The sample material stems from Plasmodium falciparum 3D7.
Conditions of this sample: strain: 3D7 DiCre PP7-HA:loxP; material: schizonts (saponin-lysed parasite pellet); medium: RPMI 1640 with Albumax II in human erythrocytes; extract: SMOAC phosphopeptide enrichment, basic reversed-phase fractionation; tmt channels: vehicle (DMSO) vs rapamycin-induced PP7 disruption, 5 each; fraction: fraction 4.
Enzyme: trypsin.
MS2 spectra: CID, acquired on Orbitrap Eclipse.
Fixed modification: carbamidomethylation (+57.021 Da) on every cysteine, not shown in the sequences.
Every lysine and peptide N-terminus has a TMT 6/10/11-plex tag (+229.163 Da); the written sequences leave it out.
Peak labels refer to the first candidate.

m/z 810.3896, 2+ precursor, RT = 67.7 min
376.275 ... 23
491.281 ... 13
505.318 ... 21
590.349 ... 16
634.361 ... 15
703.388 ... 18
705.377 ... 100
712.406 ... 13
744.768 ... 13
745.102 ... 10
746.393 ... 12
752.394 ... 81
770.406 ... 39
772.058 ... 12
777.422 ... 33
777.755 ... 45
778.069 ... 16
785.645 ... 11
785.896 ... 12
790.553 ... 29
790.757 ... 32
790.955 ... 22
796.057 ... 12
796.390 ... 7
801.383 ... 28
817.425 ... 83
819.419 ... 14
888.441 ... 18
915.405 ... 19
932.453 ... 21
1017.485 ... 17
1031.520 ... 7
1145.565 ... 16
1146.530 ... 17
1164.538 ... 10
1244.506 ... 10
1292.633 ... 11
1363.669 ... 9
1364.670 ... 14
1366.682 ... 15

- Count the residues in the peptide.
  Peptide length = 9 residues.

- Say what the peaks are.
  y1 +K 376.275, y2 +E 505.318, y3 +E 634.361, y5 +NS[Phospho] 915.405, b2 +FN 491.281, b3 +V 590.349, b4 +D 705.377, b5 +N 819.419, b8 +S[Phospho]EE 1244.506, y4-H3PO4 703.388, y5-H3PO4 817.425, y6-H3PO4 932.453, y7-H3PO4 1031.520, y8-H3PO4 1145.565, b6-H3PO4 888.441, b7-H3PO4 1017.485, b8-H3PO4 1146.530, p-H2O^2 801.383

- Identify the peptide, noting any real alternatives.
  FNVDNS[Phospho]EEK (prob. 0.99)

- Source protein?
  Transcription initiation factor IIF subunit alpha (PF3D7_1447200, Q8IL00), residues 140 to 148.

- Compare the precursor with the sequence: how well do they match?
  From the calculated m/z, 810.3896, an error of +0.1 ppm follows.

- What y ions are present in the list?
  y1, y2, y3 and y5.

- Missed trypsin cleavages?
  Zero missed sites.